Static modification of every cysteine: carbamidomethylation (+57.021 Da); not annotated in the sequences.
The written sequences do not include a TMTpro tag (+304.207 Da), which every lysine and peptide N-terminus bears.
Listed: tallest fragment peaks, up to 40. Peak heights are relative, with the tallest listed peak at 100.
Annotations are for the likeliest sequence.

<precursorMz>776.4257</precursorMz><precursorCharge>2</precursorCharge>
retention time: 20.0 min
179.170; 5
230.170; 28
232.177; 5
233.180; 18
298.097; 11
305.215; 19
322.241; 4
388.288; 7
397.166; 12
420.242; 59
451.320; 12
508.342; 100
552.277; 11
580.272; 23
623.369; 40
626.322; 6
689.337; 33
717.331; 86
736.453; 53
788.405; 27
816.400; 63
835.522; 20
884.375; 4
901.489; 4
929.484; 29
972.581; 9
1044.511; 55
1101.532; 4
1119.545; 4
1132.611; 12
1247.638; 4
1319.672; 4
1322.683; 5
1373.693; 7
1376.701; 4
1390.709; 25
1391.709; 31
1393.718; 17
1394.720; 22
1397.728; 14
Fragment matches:
451.320 → y1 +K
508.342 → y2 +G
623.369 → y3 +D
736.453 → y4 +I
835.522 → y5 +V
972.581 → y6 +H
1132.611 → y7 +C
420.242 → b1 +D
580.272 → b2 +C
717.331 → b3 +H
816.400 → b4 +V
929.484 → b5 +I
1044.511 → b6 +D
1101.532 → b7 +G
552.277 → a2
689.337 → a3
788.405 → a4
901.489 → a5
298.097 → internal CH
397.166 → internal CHV
305.215 → tag ion
Proposed peptides:
1. DCHVIDGK (0.99)
Modified residues: only the fixed ones; Chemical formula: C54[13C]14H112N14[15N]4O20S; Theoretical neutral mass: 1550.8372 Da; Error: -0.2 ppm; Explained intensity: 76%; Bond coverage: 7 of 7; Source protein: Tubulin polymerization-promoting protein (Tppp, D3ZQL7); Protein positions: 81-88; Residues the ladder does not order: none

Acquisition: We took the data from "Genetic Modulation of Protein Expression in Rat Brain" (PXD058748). This one is from Rattus norvegicus. Conditions of this sample: material: whole brain. The proteins underwent trypsin digestion. MS2 spectra: HCD, acquired on Orbitrap Fusion.